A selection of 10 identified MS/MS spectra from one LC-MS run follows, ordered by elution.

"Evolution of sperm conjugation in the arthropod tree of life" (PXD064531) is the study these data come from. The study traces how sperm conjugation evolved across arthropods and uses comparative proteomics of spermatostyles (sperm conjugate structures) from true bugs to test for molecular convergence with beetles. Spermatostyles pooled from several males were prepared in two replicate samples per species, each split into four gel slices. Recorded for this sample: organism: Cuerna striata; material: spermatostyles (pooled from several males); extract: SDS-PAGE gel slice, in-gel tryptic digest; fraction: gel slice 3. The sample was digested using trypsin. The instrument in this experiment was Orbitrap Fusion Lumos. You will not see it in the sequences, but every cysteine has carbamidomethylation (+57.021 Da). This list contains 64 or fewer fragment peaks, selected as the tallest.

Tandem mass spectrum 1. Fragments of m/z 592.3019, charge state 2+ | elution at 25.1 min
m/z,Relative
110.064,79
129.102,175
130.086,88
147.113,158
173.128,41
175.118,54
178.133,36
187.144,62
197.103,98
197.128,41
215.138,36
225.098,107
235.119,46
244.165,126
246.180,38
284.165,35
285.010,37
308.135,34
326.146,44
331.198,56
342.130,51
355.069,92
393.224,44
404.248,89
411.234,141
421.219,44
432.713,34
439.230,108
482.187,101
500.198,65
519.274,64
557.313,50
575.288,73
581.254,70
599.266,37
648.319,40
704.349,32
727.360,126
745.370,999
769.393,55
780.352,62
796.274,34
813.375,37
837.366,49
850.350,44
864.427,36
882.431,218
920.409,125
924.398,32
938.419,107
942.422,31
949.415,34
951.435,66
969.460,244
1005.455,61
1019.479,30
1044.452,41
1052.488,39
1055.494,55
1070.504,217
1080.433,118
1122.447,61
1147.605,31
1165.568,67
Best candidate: ITSHPEDGTVK (confident, 99%)
Bonds covered: 10 of 10; Measured neutral mass: 1182.589 Da
What each peak is:
ion	m/z
y1-H2O	129.102
y1-NH3	130.086
y1	147.113
a2	187.144
int SH-CO	197.103
b2-H2O	197.128
b2	215.138
int SH	225.098
int HP	235.119
y2	246.180
b3-H2O	284.165
int TSH-H2O	308.135
int TSH	326.146
int PED	342.130
y4	404.248
a4	411.234
b4-H2O	421.219
y8-H2O++	432.713
b4	439.230
int PEDGT	500.198
y5	519.274
int PEDGTV	599.266
y6	648.319
y7-H2O	727.360
y7	745.370
b7	780.352
b8	837.366
y8-H2O	864.427
y8	882.431
b9-H2O	920.409
b9	938.419
y9-H2O	951.435
y9	969.460
b10-H2O	1019.479
y10-H2O	1052.488
y10	1070.504

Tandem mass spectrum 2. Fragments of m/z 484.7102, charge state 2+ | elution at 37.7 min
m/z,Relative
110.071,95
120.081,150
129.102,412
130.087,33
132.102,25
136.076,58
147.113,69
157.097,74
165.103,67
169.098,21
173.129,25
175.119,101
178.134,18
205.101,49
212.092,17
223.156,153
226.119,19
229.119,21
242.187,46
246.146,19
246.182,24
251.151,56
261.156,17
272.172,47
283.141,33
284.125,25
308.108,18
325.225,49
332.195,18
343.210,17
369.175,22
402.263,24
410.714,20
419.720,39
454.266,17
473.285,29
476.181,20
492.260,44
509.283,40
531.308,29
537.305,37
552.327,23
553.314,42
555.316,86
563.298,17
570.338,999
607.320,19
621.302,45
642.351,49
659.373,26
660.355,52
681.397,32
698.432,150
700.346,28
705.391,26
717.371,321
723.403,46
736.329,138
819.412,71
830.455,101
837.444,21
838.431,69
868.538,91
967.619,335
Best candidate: TMDEGYPR (fairly confident, 90%)
Bonds covered: 5 of 7; Measured neutral mass: 967.406 Da
What each peak is:
ion	m/z
immonium Y	136.076
y1	175.119
a2	205.101
y2	272.172
y4	492.260
y5	621.302
y6	736.329
Looks chimeric with: VGLKPAGGIR, 2+, precursor 484.31. Ions: b2 157.097, y5 473.285, y6 570.338, y7 698.432, y9 868.538

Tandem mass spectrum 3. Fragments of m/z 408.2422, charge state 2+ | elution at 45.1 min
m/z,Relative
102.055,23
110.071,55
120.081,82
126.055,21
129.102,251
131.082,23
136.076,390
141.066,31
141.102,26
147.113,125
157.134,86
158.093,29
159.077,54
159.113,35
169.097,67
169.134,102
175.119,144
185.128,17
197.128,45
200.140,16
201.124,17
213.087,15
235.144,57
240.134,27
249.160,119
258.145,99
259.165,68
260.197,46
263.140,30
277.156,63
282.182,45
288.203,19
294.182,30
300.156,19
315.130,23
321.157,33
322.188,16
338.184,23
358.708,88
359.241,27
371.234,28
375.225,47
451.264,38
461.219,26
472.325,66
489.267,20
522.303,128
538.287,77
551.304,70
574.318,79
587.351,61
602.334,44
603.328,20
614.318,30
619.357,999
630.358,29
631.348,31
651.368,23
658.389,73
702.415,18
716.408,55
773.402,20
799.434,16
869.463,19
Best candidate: VPPAIYR (confident, 99%)
Bonds covered: 6 of 6; Measured neutral mass: 814.470 Da
What each peak is:
ion	m/z
immonium Y	136.076
int PA-CO	141.102
int AI-CO	157.134
y1-NH3	158.093
int PA	169.097
a2	169.134
y1	175.119
int AI	185.128
b2	197.128
int IY-CO	249.160
int IY	277.156
int PAI	282.182
b3	294.182
y2-NH3	321.157
y2	338.184
y6++	358.708
y3	451.264
y4	522.303
y5-NH3	602.334
y5	619.357
y6	716.408

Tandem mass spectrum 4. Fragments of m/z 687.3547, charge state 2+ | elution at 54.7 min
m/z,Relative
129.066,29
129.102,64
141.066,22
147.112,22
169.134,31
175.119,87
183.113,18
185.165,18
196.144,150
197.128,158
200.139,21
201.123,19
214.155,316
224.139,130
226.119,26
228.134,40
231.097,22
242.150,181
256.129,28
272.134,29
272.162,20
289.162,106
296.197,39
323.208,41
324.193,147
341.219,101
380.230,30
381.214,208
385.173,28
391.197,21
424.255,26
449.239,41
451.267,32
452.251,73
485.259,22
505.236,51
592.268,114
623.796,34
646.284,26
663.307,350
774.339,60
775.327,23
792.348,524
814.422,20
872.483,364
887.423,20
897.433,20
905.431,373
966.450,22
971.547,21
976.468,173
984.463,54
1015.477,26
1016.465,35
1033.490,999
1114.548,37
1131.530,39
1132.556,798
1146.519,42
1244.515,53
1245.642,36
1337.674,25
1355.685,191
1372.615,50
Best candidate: QLVGAVSFMHER (confident, 99%)
Bonds covered: 6 of 11; Measured neutral mass: 1372.695 Da
What each peak is:
ion	m/z
int GA	129.066
y1	175.119
a2	214.155
b2-H2O	224.139
int VGA	228.134
b2	242.150
b3-H2O	323.208
b3-NH3	324.193
b3	341.219
b4-H2O	380.230
b4-NH3	381.214
b5-H2O	451.267
b5-NH3	452.251
y7-H2O	887.423
y7	905.431
y8	976.468
y9-H2O	1015.477
y9-NH3	1016.465
y9	1033.490
y10-H2O	1114.548
y10	1132.556
y11	1245.642

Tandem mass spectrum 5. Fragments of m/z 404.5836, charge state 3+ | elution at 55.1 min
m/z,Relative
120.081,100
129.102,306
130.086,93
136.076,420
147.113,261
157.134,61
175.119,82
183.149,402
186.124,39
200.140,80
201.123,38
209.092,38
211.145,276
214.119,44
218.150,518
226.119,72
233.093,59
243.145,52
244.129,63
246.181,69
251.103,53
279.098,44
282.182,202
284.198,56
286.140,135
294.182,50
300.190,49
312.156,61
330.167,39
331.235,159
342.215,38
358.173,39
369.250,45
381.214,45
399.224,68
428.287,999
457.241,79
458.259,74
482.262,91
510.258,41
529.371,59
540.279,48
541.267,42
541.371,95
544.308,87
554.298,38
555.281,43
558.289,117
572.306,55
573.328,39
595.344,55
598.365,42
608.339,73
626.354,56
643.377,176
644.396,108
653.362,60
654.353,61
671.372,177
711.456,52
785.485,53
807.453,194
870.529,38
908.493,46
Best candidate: VNKDTLLPIAK (confident, 99%)
Bonds covered: 9 of 10; Measured neutral mass: 1210.729 Da
What each peak is:
ion	m/z
y1-H2O	129.102
y1-NH3	130.086
y1	147.113
int LP-CO	183.149
a2	186.124
y2-H2O	200.140
y2-NH3	201.123
int LP	211.145
b2	214.119
y2	218.150
int NK	243.145
int KD	244.129
int PIA	282.182
int DTL-H2O	312.156
int DTL	330.167
y3	331.235
b3	342.215
int NKD	358.173
y7-H2O++	369.250
y4	428.287
b4	457.241
int KDTL	458.259
b5-H2O	540.279
b5-NH3	541.267
y5	541.371
b5	558.289
a6	643.377
b6-H2O	653.362
b6	671.372
y8	870.529

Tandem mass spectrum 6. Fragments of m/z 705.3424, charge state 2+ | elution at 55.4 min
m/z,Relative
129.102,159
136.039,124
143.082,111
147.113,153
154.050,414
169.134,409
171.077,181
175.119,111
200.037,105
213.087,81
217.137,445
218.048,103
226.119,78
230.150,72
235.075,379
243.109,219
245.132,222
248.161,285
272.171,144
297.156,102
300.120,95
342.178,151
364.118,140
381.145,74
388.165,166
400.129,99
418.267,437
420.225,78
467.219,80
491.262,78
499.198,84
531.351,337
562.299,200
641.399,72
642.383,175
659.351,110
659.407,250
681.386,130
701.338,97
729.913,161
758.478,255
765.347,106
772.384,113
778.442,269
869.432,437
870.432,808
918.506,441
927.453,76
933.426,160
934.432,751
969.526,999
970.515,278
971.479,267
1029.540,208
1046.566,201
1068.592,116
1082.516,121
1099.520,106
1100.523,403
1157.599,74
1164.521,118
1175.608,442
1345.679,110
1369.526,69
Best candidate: SM(ox)EQCVQLGLTK (confident, 99%)
Bonds covered: 9 of 11; Measured neutral mass: 1408.670 Da
What each peak is:
ion	m/z
y1-H2O	129.102
y1	147.113
b2-CH4SO	171.077
y2-H2O	230.150
b2	235.075
y2	248.161
b3-CH4SO	300.120
b3	364.118
int QCV	388.165
y4	418.267
y5	531.351
y6-H2O	641.399
y6-NH3	642.383
y6	659.407
y7	758.478
y8	918.506
y9-NH3	1029.540
y9	1046.566
y10-H2O	1157.599
y10	1175.608

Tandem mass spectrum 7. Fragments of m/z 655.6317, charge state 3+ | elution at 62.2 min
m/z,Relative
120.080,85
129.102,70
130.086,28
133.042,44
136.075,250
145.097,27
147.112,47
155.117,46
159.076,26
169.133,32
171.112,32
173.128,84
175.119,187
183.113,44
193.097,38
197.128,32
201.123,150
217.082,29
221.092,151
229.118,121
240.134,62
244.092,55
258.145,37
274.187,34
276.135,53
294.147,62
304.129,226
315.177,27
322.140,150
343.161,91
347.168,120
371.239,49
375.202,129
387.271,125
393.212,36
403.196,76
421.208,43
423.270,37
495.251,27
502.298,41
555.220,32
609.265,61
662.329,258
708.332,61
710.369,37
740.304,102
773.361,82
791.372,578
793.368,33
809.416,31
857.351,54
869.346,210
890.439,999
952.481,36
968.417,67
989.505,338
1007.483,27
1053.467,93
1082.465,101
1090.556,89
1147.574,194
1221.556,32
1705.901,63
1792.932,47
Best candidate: KYELTSSDENFDEIM(ox)K (fairly confident, 90%)
Bonds covered: 4 of 15; Measured neutral mass: 1963.873 Da
What each peak is:
ion	m/z
immonium F	120.080
y1-H2O	129.102
y1-NH3	130.086
immonium Y	136.075
y1	147.112
y2-H2O	276.135
y2	294.147
a3	393.212
b3-H2O	403.196
b3	421.208
b9	1053.467
Looks chimeric with: YGTVVECDIVR, 2+, precursor 655.82. Ions: y1 175.119, b2 221.092, y2 274.187, b3 322.140, y3 387.271, y4 502.298, y5 662.329, y6 791.372, y7 890.439, y8 989.505, y9 1090.556, y10 1147.574

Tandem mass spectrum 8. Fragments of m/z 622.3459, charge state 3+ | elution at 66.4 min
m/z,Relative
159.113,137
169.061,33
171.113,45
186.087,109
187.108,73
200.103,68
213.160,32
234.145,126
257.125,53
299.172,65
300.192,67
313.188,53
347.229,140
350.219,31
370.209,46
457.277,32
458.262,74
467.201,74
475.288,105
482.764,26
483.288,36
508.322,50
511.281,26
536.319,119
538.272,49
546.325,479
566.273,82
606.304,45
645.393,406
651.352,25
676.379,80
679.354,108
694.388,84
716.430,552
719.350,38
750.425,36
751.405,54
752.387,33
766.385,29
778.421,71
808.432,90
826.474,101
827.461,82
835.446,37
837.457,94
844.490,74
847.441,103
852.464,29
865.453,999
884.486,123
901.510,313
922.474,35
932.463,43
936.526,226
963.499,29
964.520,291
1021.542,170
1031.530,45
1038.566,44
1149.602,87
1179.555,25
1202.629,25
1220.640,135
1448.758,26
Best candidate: SVLVHSAGGGVGQAVAQLSK (confident, 99%)
Bonds covered: 15 of 19; Measured neutral mass: 1864.016 Da
What each peak is:
ion	m/z
a2	159.113
int AV	171.113
int GQ	186.087
b2	187.108
int QA	200.103
int VL	213.160
y2	234.145
int GQA	257.125
int QAV	299.172
b3	300.192
int AQL	313.188
y3	347.229
int LVH	350.219
int QAVA	370.209
y4-H2O	457.277
y4-NH3	458.262
y4	475.288
b11++	482.764
a5	508.322
b5	536.319
y5	546.325
y6	645.393
b15-H2O++	651.352
b7-H2O	676.379
b7	694.388
y7	716.430
b8	751.405
b9	808.432
y8-H2O	826.474
y8-NH3	827.461
a10	837.457
y8	844.490
b10-H2O	847.441
b10	865.453
y9-NH3	884.486
y9	901.510
a11	936.526
b11	964.520
b12	1021.542
b13	1149.602
b14-H2O	1202.629
b14	1220.640
y16-H2O	1448.758

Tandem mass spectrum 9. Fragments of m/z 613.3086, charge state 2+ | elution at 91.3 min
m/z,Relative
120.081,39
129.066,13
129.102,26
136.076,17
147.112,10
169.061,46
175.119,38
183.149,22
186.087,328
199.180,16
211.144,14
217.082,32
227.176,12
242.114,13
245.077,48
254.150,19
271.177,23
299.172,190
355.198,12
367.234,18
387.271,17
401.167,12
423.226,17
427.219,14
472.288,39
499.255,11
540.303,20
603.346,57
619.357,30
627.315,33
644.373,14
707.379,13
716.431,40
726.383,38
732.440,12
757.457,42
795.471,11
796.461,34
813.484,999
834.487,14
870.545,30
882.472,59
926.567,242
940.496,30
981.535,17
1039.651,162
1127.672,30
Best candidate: DEVGVVGFFEK (fairly confident, 90%)
Bonds covered: 7 of 10; Measured neutral mass: 1224.603 Da
What each peak is:
ion	m/z
immonium F	120.081
y1-H2O	129.102
y1	147.112
a2	217.082
b2	245.077
b4	401.167
y3	423.226
y5	627.315
y6	726.383
y8	882.472
y9	981.535
Looks chimeric with: GQILPLSELVR, 2+, precursor 612.87. Ions: y1 175.119, b2 186.087, b3 299.172, y3 387.271, y5 603.346, y6 716.431, y7 813.484, y8 926.567, y9 1039.651

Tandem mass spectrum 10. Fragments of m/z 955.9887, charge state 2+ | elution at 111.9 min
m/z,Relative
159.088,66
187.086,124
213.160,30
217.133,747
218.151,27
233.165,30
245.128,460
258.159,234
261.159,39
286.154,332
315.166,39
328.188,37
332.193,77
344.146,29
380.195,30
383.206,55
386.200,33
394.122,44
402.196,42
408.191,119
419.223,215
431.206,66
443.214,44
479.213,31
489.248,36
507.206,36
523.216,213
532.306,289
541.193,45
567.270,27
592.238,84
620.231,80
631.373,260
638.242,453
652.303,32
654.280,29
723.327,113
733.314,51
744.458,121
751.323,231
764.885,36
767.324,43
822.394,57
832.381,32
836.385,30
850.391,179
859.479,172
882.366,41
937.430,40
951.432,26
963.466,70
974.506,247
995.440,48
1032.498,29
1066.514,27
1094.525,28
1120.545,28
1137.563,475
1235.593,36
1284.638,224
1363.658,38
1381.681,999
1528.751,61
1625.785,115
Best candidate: VWPFPFYDDIVLSNAK (confident, 99%)
Bonds covered: 13 of 15; Measured neutral mass: 1909.963 Da
What each peak is:
ion	m/z
immonium W	159.088
int IV	213.160
int PF-CO	217.133
y2	218.151
int PF	245.128
a2	258.159
b2	286.154
y3-NH3	315.166
int DIV	328.188
y3	332.193
int DDI	344.146
b3	383.206
int LSNA	386.200
int YDD	394.122
y4-NH3	402.196
int PFY	408.191
y4	419.223
int WPF	431.206
int DDIV	443.214
int PFPF	489.248
int YDDI	507.206
int PFYD	523.216
y5	532.306
int FYDD	541.193
y6	631.373
int PFYDD	638.242
y7	744.458
int PFYDDI	751.323
y13++	764.885
y8	859.479
y9	974.506
y10-NH3	1120.545
y10	1137.563
y11	1284.638
y12-H2O	1363.658
y12	1381.681
y13	1528.751
y14	1625.785